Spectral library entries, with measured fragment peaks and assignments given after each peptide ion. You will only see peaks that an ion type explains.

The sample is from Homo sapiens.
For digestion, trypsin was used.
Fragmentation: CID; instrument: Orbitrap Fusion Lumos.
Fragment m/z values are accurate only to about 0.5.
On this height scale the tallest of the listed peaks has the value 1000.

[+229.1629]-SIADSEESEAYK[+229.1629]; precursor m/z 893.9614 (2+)
317.23 = 109 b1; 376.30 = 206 y1; 377.31 = 67 y1+i; 402.30 = 79 a2; 430.22 = 127 b2
501.36 = 149 b3; 502.36 = 51 b3+i; 539.29 = 165 y2; 610.36 = 281 y3; 616.32 = 1000 b4
617.34 = 521 b4+i; 703.37 = 102 b5; 704.34 = 59 b5+i; 739.43 = 73 y4; 826.49 = 195 y5
832.38 = 144 b6; 955.51 = 132 y6; 961.45 = 174 b7; 1048.59 = 86 b8; 1084.52 = 67 y7
1160.54 = 66 b9-17; 1171.58 = 485 y8; 1177.60 = 150 b9; 1248.56 = 148 b10; 1286.55 = 78 y9
1357.57 = 101 y10; 1411.59 = 65 b11
Confidence in the match: 0.99

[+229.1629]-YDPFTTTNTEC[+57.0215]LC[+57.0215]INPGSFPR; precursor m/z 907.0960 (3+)
272.18 = 87 y2; 419.23 = 137 y3; 506.27 = 78 y4; 508.30 = 97 b2; 563.27 = 68 y5
636.01 = 105 b9^2; 660.39 = 1000 y6; 661.34 = 467 y6+i; 700.52 = 107 b10^2; 752.41 = 193 b4
753.42 = 84 b4+i; 771.50 = 106 b11-18^2; 774.41 = 917 y7; 775.43 = 468 y7+i; 780.79 = 109 b11^2
828.17 = 102 b12-18^2; 853.47 = 179 b5; 854.44 = 95 b5+i; 887.42 = 223 y8; 888.58 = 100 y8+i
916.83 = 84 b13^2; 954.52 = 160 b6; 955.60 = 97 b6+i; 973.73 = 255 b14^2; 1047.51 = 289 y9
1048.47 = 192 y9+i; 1055.54 = 113 b7; 1056.53 = 85 b7+i; 1107.75 = 126 b17^2; 1151.44 = 148 b18^2 or b8-18
1169.60 = 118 b8; 1170.60 = 93 b8+i; 1270.70 = 96 b9; 1399.66 = 190 b10; 1672.75 = 69 b12
Confidence in the match: 0.99

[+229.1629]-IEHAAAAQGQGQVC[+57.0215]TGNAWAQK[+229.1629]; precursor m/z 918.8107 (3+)
376.31 = 179 y1; 504.35 = 190 y2; 511.45 = 120 b8^2; 575.37 = 474 y3; 576.34 = 136 y3+i
604.03 = 255 b10^2; 609.39 = 81 b3; 632.48 = 115 b11^2; 682.61 = 96 y10^2; 696.62 = 880 b12^2
746.23 = 1000 b13^2 or y11^2; 751.41 = 108 b5; 761.47 = 521 y4; 762.42 = 198 y4+i; 822.51 = 194 b6
823.55 = 74 b6+i; 826.21 = 315 b14^2; 832.47 = 200 y5; 833.50 = 105 y5+i; 867.74 = 319 y14^2
876.79 = 313 b15^2; 893.54 = 182 b7; 894.51 = 107 b7+i; 905.08 = 93 b16^2; 946.52 = 101 y6
962.22 = 330 b17^2; 967.31 = 95 y16^2; 997.41 = 276 b18^2; 1003.58 = 271 y7; 1021.58 = 205 b8
1022.56 = 168 b8+i; 1104.59 = 193 y8; 1126.41 = 328 b20^2; 1190.48 = 371 b21^2; 1206.73 = 142 y21^2 or b10
1247.63 = 109 y9-17; 1264.65 = 533 y9; 1265.64 = 530 y9+i; 1363.71 = 179 y10; 1490.79 = 83 b13
1491.75 = 99 y11; 1548.76 = 68 y12
Confidence in the match: 0.99

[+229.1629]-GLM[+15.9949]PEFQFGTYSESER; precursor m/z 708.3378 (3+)
374.15 = 86 y3-17; 391.18 = 109 y3; 502.22 = 143 y4-18; 520.26 = 141 y4; 529.32 = 106 b3-18 or y9-18^2
538.24 = 122 y9^2; 547.27 = 532 b3; 548.27 = 124 b3+i; 598.38 = 1000 b8^2; 602.36 = 85 y10^2
607.27 = 378 y5; 626.89 = 122 b9^2; 666.96 = 150 y11-18^2; 668.45 = 199 b10-18^2; 675.77 = 99 y11^2
677.34 = 288 b10^2; 749.87 = 388 b11-18^2; 758.76 = 73 b11^2; 770.32 = 252 y6; 773.42 = 383 b5
774.40 = 131 b5+i; 779.87 = 72 y13-18^2; 788.96 = 77 y13^2; 802.52 = 145 b12^2; 871.37 = 142 y7
872.46 = 84 y7+i; 910.43 = 358 b14^2; 920.43 = 122 b6; 928.35 = 565 y8; 929.35 = 95 y8+i
966.05 = 68 b15-18^2; 1048.55 = 251 b7; 1057.43 = 190 y9-18; 1075.43 = 188 y9; 1185.44 = 68 y10-18
Confidence in the match: 0.99